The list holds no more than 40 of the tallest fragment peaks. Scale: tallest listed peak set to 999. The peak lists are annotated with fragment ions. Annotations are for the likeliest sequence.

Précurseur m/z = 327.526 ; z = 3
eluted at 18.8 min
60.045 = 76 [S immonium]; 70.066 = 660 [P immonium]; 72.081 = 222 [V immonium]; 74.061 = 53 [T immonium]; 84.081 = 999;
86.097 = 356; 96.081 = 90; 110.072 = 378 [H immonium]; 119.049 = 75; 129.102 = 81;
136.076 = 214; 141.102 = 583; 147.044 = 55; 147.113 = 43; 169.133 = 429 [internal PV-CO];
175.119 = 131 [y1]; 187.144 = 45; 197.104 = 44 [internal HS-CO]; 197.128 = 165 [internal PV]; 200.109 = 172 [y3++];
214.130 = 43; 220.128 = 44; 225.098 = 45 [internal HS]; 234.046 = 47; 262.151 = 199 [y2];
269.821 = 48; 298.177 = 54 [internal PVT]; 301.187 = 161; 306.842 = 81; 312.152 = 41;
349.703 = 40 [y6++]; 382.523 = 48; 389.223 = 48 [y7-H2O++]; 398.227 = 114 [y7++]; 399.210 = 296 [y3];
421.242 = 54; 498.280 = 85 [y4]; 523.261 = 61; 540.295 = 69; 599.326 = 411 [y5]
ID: K[Carbamidomethyl]PVTVHSR (prob. 50%); or [Carbamidomethyl]-KPVTVHSR (prob. 35%); or anything else (prob. 15%)
Protein match: Large ribosomal subunit protein eL19 (RPL19, P84098); Location: 53-60

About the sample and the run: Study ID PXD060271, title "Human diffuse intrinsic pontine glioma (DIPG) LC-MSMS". The sample was obtained from Homo sapiens. The peptides come from proteins digested with trypsin. Instrument and fragmentation method: Q Exactive HF, HCD.